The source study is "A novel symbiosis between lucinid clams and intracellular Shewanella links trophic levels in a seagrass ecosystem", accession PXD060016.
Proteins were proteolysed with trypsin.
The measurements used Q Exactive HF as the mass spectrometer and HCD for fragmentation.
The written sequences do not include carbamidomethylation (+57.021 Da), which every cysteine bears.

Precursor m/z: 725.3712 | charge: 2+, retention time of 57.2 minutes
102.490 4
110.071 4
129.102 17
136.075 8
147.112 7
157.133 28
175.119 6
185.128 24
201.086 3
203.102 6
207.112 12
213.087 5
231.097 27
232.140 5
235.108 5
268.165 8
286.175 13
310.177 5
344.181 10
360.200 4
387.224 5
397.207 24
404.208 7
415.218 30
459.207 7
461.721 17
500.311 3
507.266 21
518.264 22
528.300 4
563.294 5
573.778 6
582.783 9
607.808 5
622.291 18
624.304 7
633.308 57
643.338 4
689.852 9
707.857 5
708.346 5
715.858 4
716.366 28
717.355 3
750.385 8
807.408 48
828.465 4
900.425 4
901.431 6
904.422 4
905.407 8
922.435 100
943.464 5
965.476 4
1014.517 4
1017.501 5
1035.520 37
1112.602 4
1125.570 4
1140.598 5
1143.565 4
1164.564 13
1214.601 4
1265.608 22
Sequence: AITELN[+0.9840]GKDFQGR
Est. probability: 0.99
Other candidates: -
Monoisotopic mass: 1448.7260 Da; Error: +1.3 ppm; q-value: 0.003; Precursor neutral mass: 1448.728 Da; Order not shown by the fragments: none
Ions assigned: 175.119 y1; 232.140 y2; 360.200 y3; 507.266 y4; 622.291 y5; 750.385 y6; 807.408 y7; 404.208 y7++; 922.435 y8; 461.721 y8++; 1035.520 y9; 518.264 y9++; 1164.564 y10; 582.783 y10++; 1265.608 y11; 633.308 y11++; 689.852 y12++; 185.128 b2; 286.175 b3; 415.218 b4; 528.300 b5; 943.464 b9; 904.422 y8-H2O; 905.407 y8-NH3; 1017.501 y9-H2O; 573.778 y10-H2O++; 624.304 y11-H2O++; 268.165 b3-H2O; 397.207 b4-H2O; 157.133 a2; 387.224 a4; 716.366 parent-H2O++; 203.102 int. TE-CO; 213.087 int. TE-H2O; 231.097 int. TE; 344.181 int. ITE; 459.207 int. TELN[+0.9840]